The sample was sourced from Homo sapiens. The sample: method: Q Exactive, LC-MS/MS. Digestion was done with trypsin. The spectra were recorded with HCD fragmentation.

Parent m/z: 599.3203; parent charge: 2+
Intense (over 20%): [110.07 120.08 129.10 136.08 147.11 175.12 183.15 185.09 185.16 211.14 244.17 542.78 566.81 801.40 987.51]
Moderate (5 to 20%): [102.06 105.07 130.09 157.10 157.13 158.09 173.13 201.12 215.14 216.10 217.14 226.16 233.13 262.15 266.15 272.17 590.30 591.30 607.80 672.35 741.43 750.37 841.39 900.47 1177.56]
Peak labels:
147.11	y_1 +K
244.17	y_2 +P
672.35	y_6
801.40	y_7 +E
900.47	y_8 +V
987.51	y_9 +S
542.78	y_10^2 +P
211.14	b_2 +LP
129.10	y_1-18
130.09	y_1-17
226.16	y_2-18
183.15	a_2
102.06	E immonium
Peptide: LPSVEEAEVPK [99%]
Modified residues: none
Elemental formula: C53H88N12O19
Calculated monoisotopic mass: 1196.6289 Da
Precursor error: -2.4 ppm
Share of listed intensity explained: 44%
Bond coverage: 7 of 10
Neutral mass: 1196.626 Da
Order not fixed by the main ion series: E6-V9